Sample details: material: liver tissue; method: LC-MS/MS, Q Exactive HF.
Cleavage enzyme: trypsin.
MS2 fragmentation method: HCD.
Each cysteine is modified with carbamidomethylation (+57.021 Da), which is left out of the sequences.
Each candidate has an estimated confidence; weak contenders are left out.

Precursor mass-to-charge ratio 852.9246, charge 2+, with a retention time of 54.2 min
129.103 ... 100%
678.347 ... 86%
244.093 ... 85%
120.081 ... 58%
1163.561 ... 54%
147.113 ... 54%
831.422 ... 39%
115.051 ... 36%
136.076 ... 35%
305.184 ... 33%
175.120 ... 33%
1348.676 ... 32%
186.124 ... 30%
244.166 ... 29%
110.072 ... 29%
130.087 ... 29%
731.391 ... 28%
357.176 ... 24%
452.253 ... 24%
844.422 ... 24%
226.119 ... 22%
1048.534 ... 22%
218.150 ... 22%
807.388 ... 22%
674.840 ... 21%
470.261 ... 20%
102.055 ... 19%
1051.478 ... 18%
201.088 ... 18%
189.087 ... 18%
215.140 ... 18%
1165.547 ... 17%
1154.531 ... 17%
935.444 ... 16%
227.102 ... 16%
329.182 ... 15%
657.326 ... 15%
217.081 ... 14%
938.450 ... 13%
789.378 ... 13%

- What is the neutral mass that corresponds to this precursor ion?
  From (m/z − 1.00728) × 2 we get 1703.835 Da.

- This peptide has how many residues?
  A total of 15 residues.

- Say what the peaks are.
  [(147.113, "y1 +K"), (218.150, "y2 +A"), (305.184, "y3 +S"), (452.253, "y4 +F"), (678.347, "y6 +PE"), (807.388, "y7 +E"), (935.444, "y8 +Q"), (1048.534, "y9 +L"), (1163.561, "y10 +D"), (1348.676, "y12 +GK"), (674.840, "y12++"), (731.391, "y13++ +L"), (115.051, "b1 +(carb)-A"), (244.093, "b2 +E"), (357.176, "b3 +L"), (657.326, "b6 +GKD"), (129.103, "y1-H2O"), (130.087, "y1-NH3"), (789.378, "y7-H2O"), (329.182, "a3"), (844.422, "parent-NH3++"), (186.124, "internal-GK"), (227.102, "internal-EP"), (102.055, "Imm-E"), (120.081, "Imm-F")]

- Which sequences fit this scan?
  - (carb)-AELGKDLQEPEFSAK (very strong)

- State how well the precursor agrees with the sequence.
  The calculated m/z equals 852.9256; accordingly, the error equals -1.2 ppm.

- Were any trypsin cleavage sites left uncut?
  missed=1; after K5.

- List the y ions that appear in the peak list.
  y1, y2, y3, y4, y6, y7, y8, y9, y10, y12 and y13.